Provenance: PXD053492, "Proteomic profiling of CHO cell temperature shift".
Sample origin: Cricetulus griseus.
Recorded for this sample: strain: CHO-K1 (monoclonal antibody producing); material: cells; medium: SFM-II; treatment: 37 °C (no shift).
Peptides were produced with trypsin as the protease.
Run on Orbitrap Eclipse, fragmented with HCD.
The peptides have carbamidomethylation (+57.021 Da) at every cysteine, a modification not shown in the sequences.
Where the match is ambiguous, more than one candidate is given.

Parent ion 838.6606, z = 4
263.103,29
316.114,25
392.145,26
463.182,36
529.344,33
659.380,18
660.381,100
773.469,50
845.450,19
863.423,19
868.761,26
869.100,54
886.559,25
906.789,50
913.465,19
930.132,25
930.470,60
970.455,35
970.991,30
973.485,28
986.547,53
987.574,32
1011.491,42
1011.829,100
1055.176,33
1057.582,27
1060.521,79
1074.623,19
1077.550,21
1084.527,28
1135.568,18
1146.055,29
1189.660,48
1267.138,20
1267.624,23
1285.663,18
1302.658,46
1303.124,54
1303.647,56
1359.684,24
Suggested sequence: TAFDEAIAELDTLNEESYKDSTLIMQLLR with a sodium ion in place of a proton (+21.982 Da) (unlocalised)
Est. probability: 0.90
Measured neutral mass: 3350.613 Da
Fragment ions: 263.103 = internal FD, 316.114 = internal DEA, 392.145 = internal FDE, 463.182 = internal AFDE, 529.344 = y4, 659.380 = y11(2+), 660.381 = y5, 773.469 = y6, 868.761 = y22(3+), 869.100 = y22(3+) iso1, 886.559 = y7, 913.465 = y15(2+), 930.132 = y24(3+), 930.470 = y24(3+) iso1, 1011.491 = y26(3+), 1011.829 = y26(3+) iso1, 1060.521 = y27(3+), 1074.623 = y9, 1077.550 = y18(2+), 1146.055 = y19(2+), 1189.660 = y10, 1267.138 = y21(2+), 1302.658 = y22(2+)